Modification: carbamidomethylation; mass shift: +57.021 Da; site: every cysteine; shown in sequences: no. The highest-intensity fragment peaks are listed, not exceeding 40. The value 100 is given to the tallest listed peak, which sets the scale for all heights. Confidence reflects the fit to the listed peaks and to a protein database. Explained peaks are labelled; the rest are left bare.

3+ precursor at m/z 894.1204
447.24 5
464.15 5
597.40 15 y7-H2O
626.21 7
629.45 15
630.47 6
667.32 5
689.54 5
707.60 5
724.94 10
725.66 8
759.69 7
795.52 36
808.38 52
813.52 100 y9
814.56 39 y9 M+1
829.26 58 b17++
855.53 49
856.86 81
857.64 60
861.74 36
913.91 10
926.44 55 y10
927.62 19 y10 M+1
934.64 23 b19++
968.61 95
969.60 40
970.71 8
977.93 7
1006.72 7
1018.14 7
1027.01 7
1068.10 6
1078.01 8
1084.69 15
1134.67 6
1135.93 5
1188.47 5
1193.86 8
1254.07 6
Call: VARSTDSLDGPGEGSVQ[Deamidated]PLPTAGGPSVK
Est. probability: 0.45
Alternatives: something unlisted (prob. 0.55)
Observed mass: 2679.339 Da

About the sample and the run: Digestion: trypsin. Analysis was carried out on LTQ Orbitrap Velos. Fragment tolerance: 0.5 m/z.